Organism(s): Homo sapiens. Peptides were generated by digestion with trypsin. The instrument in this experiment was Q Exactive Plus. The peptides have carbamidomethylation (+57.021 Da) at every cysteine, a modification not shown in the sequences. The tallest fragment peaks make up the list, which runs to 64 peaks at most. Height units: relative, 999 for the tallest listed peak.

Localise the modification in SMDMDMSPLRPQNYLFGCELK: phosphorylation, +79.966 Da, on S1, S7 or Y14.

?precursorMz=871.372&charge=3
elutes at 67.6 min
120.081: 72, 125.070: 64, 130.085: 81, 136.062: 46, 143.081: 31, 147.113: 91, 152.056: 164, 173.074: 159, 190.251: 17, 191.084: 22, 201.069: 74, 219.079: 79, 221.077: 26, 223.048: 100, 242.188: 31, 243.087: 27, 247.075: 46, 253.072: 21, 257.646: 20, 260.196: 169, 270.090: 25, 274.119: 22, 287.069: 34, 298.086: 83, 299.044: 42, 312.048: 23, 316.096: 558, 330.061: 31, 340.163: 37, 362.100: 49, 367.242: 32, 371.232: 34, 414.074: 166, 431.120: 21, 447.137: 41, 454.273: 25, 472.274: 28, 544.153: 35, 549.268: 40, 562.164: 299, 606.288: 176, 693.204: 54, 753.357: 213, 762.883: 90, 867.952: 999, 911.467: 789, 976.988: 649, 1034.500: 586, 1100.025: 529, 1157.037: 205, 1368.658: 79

The modified residue is S1: S[Phospho]MDMDMSPLRPQNYLFGCELK. y15²⁺ at 911.467, y16²⁺ at 976.988 and y17²⁺ at 1034.500 can be matched with the modification on S1, but not with it on S7. The site that agrees with y14²⁺ at 867.952, y15²⁺ at 911.467 and y16²⁺ at 976.988 is S1 and not Y14.

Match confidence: 0.99
Ions assigned: 867.95 [y14²⁺]; 911.47 [y15²⁺]; 976.99 [y16²⁺]; 1034.50 [y17²⁺]; 316.10 [b3-H3PO4]; 1100.03 [y18²⁺]; 562.16 [b5-H3PO4]; 753.36 [y6]; 606.29 [y5]; 260.20 [y2]; 414.07 [b3]; 147.11 [y1]; 762.88 [y12²⁺]; 130.09 [y1-NH3]; 1368.66 [y11]; 219.08 [internal MS]; 201.07 [b2-H3PO4]; 120.08 [Imm-F]; 693.20 [b6-H3PO4]; 362.10 [internal DMD]; 247.08 [internal MD]; 299.04 [b2]; 447.14 [b4-H3PO4]; 549.27 [y4]; 340.16 [internal PQN]; 371.23 [y3-H2O]; 367.24 [internal PLR]; 242.19 [y2-H2O]; 454.27 [internal SPLR]; 191.08 [internal MS-CO]